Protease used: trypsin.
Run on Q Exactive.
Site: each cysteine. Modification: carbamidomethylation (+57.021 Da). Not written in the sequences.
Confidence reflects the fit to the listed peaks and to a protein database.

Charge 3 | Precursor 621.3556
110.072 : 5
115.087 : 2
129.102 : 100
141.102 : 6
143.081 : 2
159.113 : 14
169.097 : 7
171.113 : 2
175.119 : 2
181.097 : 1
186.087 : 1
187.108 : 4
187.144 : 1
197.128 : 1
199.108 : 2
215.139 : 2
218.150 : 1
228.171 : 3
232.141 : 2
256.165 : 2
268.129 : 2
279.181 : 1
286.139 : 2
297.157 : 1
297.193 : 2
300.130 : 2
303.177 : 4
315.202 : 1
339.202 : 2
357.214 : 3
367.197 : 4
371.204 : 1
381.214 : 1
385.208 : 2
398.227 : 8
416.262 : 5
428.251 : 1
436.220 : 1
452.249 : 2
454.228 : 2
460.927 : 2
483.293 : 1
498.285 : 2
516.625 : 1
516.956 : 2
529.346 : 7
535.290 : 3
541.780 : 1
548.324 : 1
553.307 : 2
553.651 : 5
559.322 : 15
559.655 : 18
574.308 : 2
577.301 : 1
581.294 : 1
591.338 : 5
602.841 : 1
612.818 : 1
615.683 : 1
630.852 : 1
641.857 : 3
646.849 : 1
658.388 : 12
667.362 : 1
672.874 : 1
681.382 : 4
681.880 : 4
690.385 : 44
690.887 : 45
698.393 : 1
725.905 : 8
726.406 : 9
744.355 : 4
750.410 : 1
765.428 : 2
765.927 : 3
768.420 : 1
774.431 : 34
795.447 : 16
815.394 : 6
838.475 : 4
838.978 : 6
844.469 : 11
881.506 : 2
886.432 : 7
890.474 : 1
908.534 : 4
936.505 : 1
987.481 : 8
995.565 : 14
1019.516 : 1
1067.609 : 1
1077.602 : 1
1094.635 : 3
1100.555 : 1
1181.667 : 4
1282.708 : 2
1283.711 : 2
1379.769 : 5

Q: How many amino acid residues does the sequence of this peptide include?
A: Length: 18 residues.

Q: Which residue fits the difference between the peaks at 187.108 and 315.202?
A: Taking the difference yields 128.094, in agreement with lysine (K), residue mass 128.095.

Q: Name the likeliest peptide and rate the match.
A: SVKPAPTSVSIHELIAGR (very high, 99%)

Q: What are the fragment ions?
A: y1 (175.119), y2 (232.141), y3 (303.177), y4 (416.262), y5 (529.346), y6 (658.388), y7 (795.447), y7^2+ (398.227), y8 (908.534), y9 (995.565), y9^2+ (498.285), y10 (1094.635), y11 (1181.667), y11^2+ (591.338), y12 (1282.708), y12^2+ (641.857), y13 (1379.769), y13^2+ (690.385), y14^2+ (725.905), y15^2+ (774.431), y15^3+ (516.625), y16^2+ (838.475), y16^3+ (559.322), b2 (187.108), b3 (315.202), b5 (483.293), b8 (768.420), b11 (1067.609), b12^2+ (602.841), b13^2+ (667.362), b17^2+ (844.469), y10-NH3 (1077.602), y13-NH3^2+ (681.880), y15-H2O^2+ (765.428), y15-NH3^2+ (765.927), b2-H2O (169.097), b3-H2O (297.193), b8-H2O (750.410), b10-H2O (936.505), a2 (159.113), precursor-NH3^3+ (615.683), int(PT-CO) (171.113), int(PT-H2O) (181.097), int(PT) (199.108), int(VK) (228.171), int(PTS-H2O) (268.129), int(PTS) (286.139), int(PAPT) (367.197), int(PTSV) (385.208), int(PAPTS) (454.228), imm(H) (110.072), y15^3+ iso1 (516.956), y16^3+ iso1 (559.655), y13^2+ iso1 (690.887), y14^2+ iso1 (726.406), y16^2+ iso1 (838.978), y12 iso1 (1283.711)